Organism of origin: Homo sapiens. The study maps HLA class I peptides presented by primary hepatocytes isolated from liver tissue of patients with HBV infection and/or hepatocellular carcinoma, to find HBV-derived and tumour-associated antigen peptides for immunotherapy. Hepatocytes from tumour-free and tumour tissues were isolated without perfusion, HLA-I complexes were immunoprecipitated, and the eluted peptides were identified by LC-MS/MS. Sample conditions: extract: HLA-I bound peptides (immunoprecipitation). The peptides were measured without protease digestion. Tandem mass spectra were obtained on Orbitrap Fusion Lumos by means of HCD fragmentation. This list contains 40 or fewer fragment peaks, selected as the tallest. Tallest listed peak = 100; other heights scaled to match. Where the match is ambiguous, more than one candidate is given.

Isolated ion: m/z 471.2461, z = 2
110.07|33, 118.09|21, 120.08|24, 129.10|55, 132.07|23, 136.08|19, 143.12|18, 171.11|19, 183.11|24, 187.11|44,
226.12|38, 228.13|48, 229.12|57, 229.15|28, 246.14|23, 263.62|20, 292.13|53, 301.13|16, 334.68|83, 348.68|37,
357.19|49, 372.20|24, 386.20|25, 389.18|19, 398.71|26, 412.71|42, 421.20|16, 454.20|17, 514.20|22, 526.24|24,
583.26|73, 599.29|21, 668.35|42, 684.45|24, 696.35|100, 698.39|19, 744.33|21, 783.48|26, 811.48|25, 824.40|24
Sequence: PQYHGLQV
Conf.: confident
PTMs: none; Formula: C43H64N12O12; Precursor mass error: +1.0 ppm; Matched intensity: 55%; Bonds covered: 6 of 7; Source protein: Protein amnionless (AMN, Q9BXJ7); Location: 282-289; Precursor neutral mass: 940.478 Da; Stretches of unproven order: P1-Q2
Explained peaks: 118.09 -> y1 | 246.14 -> y2 | 226.12 -> b2 | 389.18 -> b3 | 526.24 -> b4 | 263.62 -> b4 2+ | 583.26 -> b5 | 292.13 -> b5 2+ | 696.35 -> b6 | 348.68 -> b6 2+ | 824.40 -> b7 | 412.71 -> b7 2+ | 228.13 -> y2-H2O | 229.12 -> y2-NH3 | 668.35 -> a6 | 143.12 -> internal GL-CO | 171.11 -> internal GL | 301.13 -> internal YH | 110.07 -> imm H | 136.08 -> imm Y